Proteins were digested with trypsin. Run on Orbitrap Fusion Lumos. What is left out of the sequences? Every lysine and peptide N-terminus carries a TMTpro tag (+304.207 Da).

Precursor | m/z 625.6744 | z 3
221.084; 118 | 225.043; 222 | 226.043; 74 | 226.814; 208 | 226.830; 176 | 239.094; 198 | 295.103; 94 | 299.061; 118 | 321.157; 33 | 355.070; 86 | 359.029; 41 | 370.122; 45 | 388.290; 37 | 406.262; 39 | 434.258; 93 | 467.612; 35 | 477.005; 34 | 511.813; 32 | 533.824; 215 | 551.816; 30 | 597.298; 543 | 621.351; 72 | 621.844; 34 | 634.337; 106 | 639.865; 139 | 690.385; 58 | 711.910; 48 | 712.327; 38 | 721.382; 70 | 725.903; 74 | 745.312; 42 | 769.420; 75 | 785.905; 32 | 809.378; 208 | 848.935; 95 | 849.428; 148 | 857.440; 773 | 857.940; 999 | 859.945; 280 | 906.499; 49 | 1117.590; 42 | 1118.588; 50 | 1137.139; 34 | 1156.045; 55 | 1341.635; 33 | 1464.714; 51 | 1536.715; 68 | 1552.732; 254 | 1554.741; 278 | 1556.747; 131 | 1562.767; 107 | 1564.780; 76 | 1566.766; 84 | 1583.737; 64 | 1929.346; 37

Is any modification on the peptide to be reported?
Reportable modification: yes; deamidation on Q3.

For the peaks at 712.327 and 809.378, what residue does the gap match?
It works out to 97.051, which fits proline (P) (residue mass 97.053).

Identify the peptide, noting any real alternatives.
EAQ(+0.98)KPDTASYR
Assignment confidence: 98%
Also possible: none in contention

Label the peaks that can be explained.
y5 at 597.298; y6 at 712.327; y7 at 809.378; y8++ at 621.351; y10++ at 721.382; b1 at 434.258; b3 at 634.337; b4++ at 533.824; b6++ at 639.865; b7++ at 690.385; b8++ at 725.903; b9++ at 769.420; y2-NH3 at 321.157; a1 at 406.262

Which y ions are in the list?
y5, y6, y7, y8 and y10.